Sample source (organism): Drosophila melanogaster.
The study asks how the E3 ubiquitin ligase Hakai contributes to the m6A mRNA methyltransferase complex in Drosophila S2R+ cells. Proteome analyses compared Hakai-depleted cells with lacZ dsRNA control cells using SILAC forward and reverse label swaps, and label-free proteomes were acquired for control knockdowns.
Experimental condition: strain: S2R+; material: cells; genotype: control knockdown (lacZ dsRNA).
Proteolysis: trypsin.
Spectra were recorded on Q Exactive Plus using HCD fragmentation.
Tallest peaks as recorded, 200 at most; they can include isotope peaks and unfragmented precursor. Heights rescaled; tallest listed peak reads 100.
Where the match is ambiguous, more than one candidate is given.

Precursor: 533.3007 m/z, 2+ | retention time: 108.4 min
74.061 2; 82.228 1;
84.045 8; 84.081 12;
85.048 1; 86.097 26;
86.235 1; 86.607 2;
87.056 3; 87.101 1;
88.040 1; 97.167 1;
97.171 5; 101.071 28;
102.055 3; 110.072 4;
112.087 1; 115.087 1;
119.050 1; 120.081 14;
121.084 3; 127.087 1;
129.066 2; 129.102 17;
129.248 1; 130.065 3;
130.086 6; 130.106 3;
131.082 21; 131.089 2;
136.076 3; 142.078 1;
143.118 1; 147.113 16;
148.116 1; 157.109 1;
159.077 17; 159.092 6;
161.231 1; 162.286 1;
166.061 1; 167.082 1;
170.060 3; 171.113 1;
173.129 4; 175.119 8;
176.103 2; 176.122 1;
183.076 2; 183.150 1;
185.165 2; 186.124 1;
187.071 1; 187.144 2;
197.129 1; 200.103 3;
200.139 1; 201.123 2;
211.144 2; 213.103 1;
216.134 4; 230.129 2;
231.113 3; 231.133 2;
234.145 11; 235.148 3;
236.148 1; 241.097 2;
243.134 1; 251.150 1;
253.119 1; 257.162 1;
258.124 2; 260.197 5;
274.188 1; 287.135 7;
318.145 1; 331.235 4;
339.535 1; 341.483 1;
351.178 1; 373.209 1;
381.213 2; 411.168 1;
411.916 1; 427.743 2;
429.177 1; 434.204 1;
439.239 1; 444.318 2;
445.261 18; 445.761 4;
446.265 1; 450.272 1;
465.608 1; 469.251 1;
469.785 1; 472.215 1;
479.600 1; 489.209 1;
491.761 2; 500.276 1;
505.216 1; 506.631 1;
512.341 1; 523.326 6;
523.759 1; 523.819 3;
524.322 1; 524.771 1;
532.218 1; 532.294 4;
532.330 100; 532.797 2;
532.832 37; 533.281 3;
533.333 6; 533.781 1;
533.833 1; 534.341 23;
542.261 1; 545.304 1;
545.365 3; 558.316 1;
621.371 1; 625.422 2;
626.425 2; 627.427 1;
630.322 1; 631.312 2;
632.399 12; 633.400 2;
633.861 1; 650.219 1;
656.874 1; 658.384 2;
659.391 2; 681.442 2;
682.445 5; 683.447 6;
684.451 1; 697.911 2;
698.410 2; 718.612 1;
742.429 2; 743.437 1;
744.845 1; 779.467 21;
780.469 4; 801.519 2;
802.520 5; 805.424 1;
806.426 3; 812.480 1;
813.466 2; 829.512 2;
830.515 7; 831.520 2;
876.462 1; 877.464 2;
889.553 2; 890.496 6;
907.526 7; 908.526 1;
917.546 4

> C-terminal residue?
K, lysine.

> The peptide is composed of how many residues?
A total of 10 residues.

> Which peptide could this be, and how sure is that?
SAQFSTLAIK (confidence 99%)

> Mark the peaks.
74.061 imm T, 84.045 imm Q-17, 84.081 imm K-17, 85.048 imm Q-17 13C, 86.097 imm L/I, 101.071 imm Q, 120.081 imm F, 121.084 imm F 13C, 129.102 y1-18, 130.086 y1-17, 131.082 a2, 131.089 y1-17 13C, 147.113 y1, 148.116 y1 13C, 159.077 b2, 200.103 int AQ, 260.197 y2, 287.135 b3, 331.235 y3, 373.209 int STLA, 434.204 b4, 444.318 y4, 445.261 y8-18^2, 445.761 y8-18^2 13C, 446.265 y8-18^2 13C2, 545.365 y5, 632.399 y6, 633.400 y6 13C, 779.467 y7, 780.469 y7 13C, 890.496 y8-17, 907.526 y8, 908.526 y8 13C